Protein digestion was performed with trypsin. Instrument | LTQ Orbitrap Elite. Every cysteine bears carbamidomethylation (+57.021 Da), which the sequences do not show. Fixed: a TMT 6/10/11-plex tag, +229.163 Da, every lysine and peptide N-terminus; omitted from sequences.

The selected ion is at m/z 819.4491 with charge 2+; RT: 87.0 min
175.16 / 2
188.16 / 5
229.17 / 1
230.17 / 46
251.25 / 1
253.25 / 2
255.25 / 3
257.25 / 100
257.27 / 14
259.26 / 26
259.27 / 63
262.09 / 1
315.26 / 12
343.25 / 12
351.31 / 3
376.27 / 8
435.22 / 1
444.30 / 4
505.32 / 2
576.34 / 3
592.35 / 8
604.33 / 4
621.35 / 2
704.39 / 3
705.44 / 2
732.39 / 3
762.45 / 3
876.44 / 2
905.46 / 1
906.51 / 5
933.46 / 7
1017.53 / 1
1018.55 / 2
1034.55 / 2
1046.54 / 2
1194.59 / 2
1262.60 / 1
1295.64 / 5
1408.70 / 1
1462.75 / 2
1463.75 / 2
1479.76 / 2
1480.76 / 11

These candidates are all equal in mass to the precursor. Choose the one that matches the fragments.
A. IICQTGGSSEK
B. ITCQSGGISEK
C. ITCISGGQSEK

B; ITCQSGGISEK.

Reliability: 99%
Fragment assignments: 230.17 intact tag, 343.25 b1, 315.26 a1, 592.35 y3, 376.27 y1, 933.46 b7, 1295.64 y10, 906.51 y7, 444.30 b2, 604.33 b3, 576.34 a3, 704.39 a4, 762.45 y5, 732.39 b4, 1046.54 b8, 1018.55 a8, 505.32 y2, 876.44 b6, 705.44 y4, 1194.59 y9